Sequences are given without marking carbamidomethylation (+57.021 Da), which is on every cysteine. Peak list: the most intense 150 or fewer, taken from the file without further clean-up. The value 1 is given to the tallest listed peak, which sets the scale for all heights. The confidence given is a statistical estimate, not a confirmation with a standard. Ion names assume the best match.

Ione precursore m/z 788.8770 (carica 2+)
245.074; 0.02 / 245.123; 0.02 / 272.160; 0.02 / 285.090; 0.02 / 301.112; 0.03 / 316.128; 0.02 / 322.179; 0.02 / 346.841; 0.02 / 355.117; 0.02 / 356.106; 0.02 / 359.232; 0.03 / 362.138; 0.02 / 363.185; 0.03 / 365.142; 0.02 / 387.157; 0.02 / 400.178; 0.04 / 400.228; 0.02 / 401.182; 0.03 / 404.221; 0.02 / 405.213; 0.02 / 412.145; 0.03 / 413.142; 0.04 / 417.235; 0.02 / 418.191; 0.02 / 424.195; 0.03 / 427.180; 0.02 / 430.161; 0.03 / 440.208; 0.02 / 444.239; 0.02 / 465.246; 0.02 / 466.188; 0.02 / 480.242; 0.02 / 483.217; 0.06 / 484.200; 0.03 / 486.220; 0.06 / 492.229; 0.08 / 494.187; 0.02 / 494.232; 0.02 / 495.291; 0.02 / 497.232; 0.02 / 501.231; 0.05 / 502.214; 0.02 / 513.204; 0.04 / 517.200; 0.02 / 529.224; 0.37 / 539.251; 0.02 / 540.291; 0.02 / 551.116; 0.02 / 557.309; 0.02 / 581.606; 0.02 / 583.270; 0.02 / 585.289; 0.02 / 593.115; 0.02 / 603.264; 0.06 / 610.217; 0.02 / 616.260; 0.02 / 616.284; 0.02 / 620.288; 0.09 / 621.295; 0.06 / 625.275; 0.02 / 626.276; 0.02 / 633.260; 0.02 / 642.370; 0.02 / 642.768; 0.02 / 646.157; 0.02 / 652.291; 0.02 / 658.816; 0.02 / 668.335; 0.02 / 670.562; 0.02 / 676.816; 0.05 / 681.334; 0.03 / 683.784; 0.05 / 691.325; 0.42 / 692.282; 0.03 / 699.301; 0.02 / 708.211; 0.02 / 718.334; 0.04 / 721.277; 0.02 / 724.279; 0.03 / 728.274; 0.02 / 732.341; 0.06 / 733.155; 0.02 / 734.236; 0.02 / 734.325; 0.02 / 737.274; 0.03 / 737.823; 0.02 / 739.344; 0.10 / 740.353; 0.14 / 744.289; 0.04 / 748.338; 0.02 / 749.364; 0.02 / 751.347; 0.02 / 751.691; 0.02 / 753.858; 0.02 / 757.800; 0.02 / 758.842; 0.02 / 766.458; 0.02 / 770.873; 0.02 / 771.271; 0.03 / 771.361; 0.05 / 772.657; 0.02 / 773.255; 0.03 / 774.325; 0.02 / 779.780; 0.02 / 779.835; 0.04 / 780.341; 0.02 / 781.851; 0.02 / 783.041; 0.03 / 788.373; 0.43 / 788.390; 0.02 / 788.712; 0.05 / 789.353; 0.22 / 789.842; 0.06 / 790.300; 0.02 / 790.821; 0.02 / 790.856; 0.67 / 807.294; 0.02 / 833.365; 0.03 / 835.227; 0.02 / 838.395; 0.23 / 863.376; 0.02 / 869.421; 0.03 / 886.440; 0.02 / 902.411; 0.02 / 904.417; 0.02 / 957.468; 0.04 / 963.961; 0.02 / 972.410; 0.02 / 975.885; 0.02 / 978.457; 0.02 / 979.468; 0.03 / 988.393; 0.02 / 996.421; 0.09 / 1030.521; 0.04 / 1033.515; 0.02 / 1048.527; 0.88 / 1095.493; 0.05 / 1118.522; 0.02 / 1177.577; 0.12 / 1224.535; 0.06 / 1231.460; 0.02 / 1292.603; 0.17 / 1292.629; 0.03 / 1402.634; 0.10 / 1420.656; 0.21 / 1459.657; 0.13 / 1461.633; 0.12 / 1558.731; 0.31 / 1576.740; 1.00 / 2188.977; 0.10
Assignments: 363.19 y3 +ESK, 492.23 y4 +E, 620.29 y5 +Q, 691.33 y6 +A, 838.40 y7 +F, 1048.53 y9 +PL, 1177.58 y10 +E, 1292.60 y11 +D, 1420.66 y12 +Q, 739.34 y13(2+) +G, 400.18 b4, 529.22 b5 +E, 626.28 b6 +P, 886.44 b8 +LF, 957.47 b9 +A, 603.26 y5-NH3, 1030.52 y9-H2O, 1402.63 y12-H2O, 1459.66 y13-H2O, 501.23 a5, 1576.74 p, 301.11 internal GQD, 557.31 internal PLFAQ, 621.30 y5 13C
Ranking:
1. VGQDEPLFAQEESK | 0.99
Error: -1.4 ppm | Matched intensity: 46% | Bonds covered: 11 of 13 | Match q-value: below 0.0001 | Measured neutral mass: 1575.739 Da | Order not fixed by the main ion series: E12-K14

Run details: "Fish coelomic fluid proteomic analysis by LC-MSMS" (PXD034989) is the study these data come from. Digestion protease: trypsin. Instrument of acquisition: timsTOF Pro.